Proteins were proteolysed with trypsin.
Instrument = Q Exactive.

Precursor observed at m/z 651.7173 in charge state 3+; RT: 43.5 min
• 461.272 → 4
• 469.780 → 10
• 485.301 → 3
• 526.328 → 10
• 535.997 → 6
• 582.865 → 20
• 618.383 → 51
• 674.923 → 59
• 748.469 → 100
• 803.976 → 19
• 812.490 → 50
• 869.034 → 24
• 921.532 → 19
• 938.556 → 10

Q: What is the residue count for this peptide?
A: It contains 17 residues.

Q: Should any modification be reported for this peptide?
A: Nope.

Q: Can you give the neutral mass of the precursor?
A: 1952.130 Da, the result of (m/z minus 1.00728) times 3.

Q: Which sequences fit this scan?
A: SELQFLALLPSLRPNVR
Confidence in the match: almost certain

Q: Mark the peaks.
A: 461.272 -> y8-NH3(2+), 469.780 -> y8(2+), 526.328 -> y9(2+), 582.865 -> y10(2+), 618.383 -> y11(2+), 674.923 -> y12(2+), 748.469 -> y13(2+), 803.976 -> y14-NH3(2+), 812.490 -> y14(2+), 869.034 -> y15(2+), 921.532 -> y8-NH3, 938.556 -> y8